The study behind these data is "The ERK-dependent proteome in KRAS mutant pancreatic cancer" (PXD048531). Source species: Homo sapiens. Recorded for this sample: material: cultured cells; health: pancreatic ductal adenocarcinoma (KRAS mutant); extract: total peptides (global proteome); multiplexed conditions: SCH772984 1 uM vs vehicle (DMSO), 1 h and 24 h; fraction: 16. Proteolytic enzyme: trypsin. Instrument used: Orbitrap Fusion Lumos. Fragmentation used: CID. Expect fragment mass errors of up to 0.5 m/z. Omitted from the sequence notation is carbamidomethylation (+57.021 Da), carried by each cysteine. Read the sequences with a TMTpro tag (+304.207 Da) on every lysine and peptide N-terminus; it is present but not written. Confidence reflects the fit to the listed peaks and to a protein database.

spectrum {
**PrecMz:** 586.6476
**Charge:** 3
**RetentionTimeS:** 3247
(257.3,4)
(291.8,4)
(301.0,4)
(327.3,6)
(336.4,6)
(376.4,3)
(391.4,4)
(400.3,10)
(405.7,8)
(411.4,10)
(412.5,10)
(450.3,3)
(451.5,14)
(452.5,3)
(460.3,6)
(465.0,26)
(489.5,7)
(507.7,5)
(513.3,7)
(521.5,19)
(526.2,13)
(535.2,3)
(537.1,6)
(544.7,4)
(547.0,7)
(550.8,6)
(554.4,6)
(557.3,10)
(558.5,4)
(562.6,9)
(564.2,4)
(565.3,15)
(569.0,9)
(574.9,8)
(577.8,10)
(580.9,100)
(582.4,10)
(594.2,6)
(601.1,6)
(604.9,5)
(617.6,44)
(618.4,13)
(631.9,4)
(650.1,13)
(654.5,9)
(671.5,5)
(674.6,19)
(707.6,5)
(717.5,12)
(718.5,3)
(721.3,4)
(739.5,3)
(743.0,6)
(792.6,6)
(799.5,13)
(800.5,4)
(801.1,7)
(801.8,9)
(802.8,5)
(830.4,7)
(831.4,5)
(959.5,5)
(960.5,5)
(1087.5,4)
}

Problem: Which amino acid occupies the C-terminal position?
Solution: Arginine, symbol R.

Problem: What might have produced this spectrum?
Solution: {"AHSAQELQEWVR": 0.99}

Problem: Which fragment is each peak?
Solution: 460.3 y3, 717.5 y5, 830.4 y6, 959.5 y7, 1087.5 y8, 376.4 b1, 513.3 b2, 671.5 b4, 799.5 b5, 400.3 b5^2+, 465.0 b6^2+, 521.5 b7^2+, 650.1 b9^2+, 743.0 b10^2+, 792.6 b11^2+, 582.4 b3-H2O, 580.9 precursor-H2O^3+, 718.5 y5 M+1, 800.5 b5 M+1

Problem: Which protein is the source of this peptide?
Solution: 3'-5' exoribonuclease HELZ2 (HELZ2, Q9BYK8), residues 353 to 364.

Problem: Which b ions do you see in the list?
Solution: b1, b2, b4, b5, b6, b7, b9, b10 and b11.

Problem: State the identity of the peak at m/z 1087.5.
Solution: Peak at m/z 1087.5, assigned y8: the last 8 residues (QELQEWVR), charge 1+.

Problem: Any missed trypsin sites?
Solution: No site was missed.